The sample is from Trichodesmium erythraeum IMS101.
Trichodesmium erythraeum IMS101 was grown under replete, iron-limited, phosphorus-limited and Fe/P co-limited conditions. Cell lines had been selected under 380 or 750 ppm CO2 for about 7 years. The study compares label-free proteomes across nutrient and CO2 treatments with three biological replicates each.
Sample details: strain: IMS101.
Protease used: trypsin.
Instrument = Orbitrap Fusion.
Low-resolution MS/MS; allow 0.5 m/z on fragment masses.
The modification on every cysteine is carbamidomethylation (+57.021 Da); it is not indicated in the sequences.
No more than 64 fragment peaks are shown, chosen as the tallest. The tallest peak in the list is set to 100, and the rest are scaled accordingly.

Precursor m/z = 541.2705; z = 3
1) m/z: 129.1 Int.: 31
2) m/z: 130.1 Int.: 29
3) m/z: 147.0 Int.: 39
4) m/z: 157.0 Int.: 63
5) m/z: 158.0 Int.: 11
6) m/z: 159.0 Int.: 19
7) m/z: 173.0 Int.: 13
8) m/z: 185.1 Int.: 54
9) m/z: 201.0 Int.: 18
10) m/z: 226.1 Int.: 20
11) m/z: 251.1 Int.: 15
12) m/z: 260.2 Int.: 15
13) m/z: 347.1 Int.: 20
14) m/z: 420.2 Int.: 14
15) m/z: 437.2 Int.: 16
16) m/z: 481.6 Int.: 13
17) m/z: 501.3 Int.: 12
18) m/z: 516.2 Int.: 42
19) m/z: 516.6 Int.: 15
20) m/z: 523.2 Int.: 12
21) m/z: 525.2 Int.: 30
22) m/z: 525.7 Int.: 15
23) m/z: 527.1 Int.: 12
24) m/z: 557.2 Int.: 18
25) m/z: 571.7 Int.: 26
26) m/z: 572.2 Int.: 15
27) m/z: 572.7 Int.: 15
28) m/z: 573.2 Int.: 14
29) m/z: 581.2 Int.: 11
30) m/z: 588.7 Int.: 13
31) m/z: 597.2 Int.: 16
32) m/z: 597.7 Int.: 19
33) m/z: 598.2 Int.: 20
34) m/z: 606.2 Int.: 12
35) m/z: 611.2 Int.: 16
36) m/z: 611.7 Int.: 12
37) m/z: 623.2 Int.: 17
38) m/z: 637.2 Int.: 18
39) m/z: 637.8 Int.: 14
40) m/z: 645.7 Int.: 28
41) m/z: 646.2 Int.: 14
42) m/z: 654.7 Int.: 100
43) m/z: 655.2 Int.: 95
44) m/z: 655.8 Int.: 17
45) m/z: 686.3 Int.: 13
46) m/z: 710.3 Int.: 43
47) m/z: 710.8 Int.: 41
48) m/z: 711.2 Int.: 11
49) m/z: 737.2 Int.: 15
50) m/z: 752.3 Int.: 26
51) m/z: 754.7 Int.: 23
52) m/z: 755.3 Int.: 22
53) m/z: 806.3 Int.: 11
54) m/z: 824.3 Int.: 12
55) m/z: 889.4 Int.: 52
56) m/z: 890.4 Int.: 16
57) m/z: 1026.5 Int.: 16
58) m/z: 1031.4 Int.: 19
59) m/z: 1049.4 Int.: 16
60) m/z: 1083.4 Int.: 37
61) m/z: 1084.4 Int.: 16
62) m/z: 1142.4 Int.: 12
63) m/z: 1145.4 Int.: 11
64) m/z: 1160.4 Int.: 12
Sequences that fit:
  IAEPQGHHEEFSIK (99%)
Modifications: none
Chemical formula: C72H108N20O23
Precursor mass error: +0.0 ppm
Share of listed intensity explained: 40%
Bond coverage: 11 of 13
Taxon: Trichodesmium erythraeum
Observed mass: 1620.790 Da
Peaks accounted for: 147.0 (y1 +K), 260.2 (y2 +I), 347.1 (y3 +S), 623.2 (y5 +EF), 752.3 (y6 +E), 889.4 (y7 +H), 1026.5 (y8 +H), 1083.4 (y9 +G), 654.7 (y11++ +PQ), 754.7 (y13++ +AE), 185.1 (b2 +IA), 129.1 (y1-H2O), 710.3 (y12-H2O++), 157.0 (a2), 606.2 (y10++ or y5-NH3), 890.4 (y7 isotope), 1084.4 (y9 isotope)